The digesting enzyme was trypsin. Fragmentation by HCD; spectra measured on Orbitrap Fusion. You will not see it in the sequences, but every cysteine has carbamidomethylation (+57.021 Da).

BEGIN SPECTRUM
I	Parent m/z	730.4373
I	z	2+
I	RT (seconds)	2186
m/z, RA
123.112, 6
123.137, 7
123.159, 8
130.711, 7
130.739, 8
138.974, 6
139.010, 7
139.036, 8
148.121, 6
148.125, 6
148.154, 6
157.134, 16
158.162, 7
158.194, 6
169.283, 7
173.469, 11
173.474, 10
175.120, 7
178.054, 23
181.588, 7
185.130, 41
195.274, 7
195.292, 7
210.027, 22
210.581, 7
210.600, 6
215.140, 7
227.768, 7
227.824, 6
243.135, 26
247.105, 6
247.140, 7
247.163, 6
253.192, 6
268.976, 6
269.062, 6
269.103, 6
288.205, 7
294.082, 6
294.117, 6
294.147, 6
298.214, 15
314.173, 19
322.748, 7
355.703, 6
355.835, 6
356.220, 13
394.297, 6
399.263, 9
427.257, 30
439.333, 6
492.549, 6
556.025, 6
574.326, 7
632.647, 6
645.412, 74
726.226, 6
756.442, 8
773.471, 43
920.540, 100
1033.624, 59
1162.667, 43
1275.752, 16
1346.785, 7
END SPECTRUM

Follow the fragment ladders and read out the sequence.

Precursor neutral mass is 1458.860 Da (m/z 730.4373, charge state 2+).

y ions read from the C-terminal end; the starting point is water plus a proton (19.018):
y1 175.120: +156.102 = R
y2 288.205: +113.085 = L/I
y? 645.412: +357.207 = a gap of unknown composition
y? 773.471: +128.059 = Q
y? 920.540: +147.069 = F
y? 1033.624: +113.084 = L/I
y? 1162.667: +129.043 = E
y? 1275.752: +113.085 = L/I
y? 1346.785: +71.033 = A
Last y ion to whole peptide (MH+): 113.08 = L/I

b ions read from the N-terminal end; the starting point is a proton (1.007):
b2 185.130: +184.123 = tentatively A + L/I, order unknown
b3 298.214: +113.084 = L/I
b4 427.257: +129.043 = E

Combined: LALELFQ<gap 357.207>LR. These steps give only the mass of each gap. Read L as L or I.

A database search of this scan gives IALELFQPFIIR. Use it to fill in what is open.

The gap of 357.207 is PFI, calculated 357.205.
Total: 1458.860 Da calculated, 1458.860 Da from the precursor.

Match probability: 0.99
Fragment ions:
  157.134 a2
  175.120 y1
  185.130 b2
  215.140 int(LE-28)
  243.135 int(LE)
  288.205 y2
  298.214 b3
  314.173 int(ALE)
  356.220 int(LEL)
  399.263 a4
  427.257 b4
  645.412 y5
  756.442 y6-17
  773.471 y6
  920.540 y7
  1033.624 y8
  1162.667 y9
  1275.752 y10
  1346.785 y11